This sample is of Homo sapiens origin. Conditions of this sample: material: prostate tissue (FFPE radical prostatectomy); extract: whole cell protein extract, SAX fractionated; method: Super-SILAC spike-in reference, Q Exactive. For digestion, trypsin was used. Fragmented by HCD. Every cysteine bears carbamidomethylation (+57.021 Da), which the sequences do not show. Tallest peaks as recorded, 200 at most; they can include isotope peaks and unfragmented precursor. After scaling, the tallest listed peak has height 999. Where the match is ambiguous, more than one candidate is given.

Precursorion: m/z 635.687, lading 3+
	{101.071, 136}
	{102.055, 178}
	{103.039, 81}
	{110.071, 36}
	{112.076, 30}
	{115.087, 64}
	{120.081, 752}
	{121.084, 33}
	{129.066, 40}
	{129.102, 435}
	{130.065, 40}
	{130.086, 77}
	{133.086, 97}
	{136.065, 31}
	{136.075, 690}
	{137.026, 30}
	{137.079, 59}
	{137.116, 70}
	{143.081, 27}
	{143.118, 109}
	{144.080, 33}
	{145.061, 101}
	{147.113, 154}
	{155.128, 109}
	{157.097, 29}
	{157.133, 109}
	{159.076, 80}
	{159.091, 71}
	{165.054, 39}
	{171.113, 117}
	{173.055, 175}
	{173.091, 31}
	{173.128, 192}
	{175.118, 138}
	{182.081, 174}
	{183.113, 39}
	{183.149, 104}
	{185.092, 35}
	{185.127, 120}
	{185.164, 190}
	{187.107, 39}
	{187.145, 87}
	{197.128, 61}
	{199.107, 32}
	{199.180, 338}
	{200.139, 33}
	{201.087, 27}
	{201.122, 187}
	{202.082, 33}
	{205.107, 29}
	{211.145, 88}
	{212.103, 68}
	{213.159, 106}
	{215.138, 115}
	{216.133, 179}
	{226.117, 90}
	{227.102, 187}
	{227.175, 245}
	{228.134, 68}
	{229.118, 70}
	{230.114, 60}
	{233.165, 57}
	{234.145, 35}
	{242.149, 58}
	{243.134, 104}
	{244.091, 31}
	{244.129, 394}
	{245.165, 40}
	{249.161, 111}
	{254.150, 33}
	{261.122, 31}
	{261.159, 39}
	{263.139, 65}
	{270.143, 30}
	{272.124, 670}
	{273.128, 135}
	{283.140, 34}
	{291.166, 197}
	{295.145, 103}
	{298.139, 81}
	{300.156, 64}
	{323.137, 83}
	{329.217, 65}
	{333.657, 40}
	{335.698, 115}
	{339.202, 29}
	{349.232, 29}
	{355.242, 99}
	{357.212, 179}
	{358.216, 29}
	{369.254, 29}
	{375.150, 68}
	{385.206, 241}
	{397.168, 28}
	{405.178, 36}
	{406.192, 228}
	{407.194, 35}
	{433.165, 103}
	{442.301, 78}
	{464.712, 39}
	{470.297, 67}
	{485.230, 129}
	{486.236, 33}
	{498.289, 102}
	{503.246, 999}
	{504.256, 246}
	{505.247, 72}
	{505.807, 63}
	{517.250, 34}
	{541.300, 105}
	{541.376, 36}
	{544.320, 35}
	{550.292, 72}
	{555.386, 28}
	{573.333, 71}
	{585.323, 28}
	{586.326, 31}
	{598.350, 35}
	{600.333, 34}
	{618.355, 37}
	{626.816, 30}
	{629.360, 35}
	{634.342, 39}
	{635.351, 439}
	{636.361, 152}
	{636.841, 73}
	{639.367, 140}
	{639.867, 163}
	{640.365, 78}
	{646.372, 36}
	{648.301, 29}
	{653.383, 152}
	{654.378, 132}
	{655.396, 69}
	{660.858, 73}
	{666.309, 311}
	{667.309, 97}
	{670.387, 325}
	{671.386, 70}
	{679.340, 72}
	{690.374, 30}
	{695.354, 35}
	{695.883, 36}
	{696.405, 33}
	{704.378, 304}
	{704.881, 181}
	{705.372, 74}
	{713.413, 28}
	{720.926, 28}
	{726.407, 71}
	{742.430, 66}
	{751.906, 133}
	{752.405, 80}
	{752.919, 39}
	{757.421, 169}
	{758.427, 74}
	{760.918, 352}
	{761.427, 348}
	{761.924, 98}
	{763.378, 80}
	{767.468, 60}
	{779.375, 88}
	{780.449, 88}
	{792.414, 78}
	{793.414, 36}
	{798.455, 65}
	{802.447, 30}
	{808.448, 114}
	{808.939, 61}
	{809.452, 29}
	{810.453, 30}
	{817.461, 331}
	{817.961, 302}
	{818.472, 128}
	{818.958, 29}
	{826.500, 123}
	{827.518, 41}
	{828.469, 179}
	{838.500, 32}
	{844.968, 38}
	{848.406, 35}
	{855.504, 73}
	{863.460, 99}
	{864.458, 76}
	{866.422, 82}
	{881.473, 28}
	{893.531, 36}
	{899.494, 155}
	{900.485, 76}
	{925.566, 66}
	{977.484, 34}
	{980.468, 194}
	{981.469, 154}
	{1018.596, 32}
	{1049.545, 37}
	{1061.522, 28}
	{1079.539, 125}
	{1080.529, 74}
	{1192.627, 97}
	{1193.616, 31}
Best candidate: N(deam)GVILSKLVNSLYPDGSK [near certain, 99%]
PTMs: deamidation on N1 | Chemical formula: C85H141N21O28 | Calculated mass: 1904.0255 Da | Explained intensity: 48% | Species: Homo sapiens | Precursor neutral mass: 1904.039 Da
Interpreted peaks: 129.102 y1-18, 130.086 y1-17, 136.075 imm. Y, 137.079 imm. Y M+1, 145.061 a2, 147.113 y1, 157.097 int GV, 173.055 b2, 173.128 int LS-28, 183.113 int LS-18, 185.164 int VI-28, 199.180 int IL-28, 201.122 int LS, 202.082 int NS, 213.159 int VI, 216.133 y2-18, 227.175 int IL, 234.145 y2, 244.129 a3, 261.122 int YP, 272.124 b3, 273.128 b3 M+1, 291.166 y3, 329.217 int LSK, 333.657 y6^2, 357.212 b7^2, 385.206 b4, 406.192 y4, 407.194 y4 M+1, 442.301 int ILSK, 470.297 a5, 485.230 y5-18, 486.236 y5-18 M+1, 498.289 b5, 503.246 y5, 585.323 b6, 648.301 y6-18, 660.858 y12^2, 666.309 y6, 667.309 y6 M+1, 704.378 y13^2, 704.881 y13^2 M+1, 713.413 b7, 751.906 y14-18^2, 752.405 y14-18^2 M+1, 760.918 y14^2, 808.448 y15-18^2, 808.939 y15-17^2, 817.461 y15^2, 817.961 y15^2 M+1, 826.500 b8, 848.406 y8-18, 866.422 y8, 925.566 b9, 980.468 y9, 981.469 y9 M+1, 1061.522 y10-18, 1079.539 y10, 1192.627 y11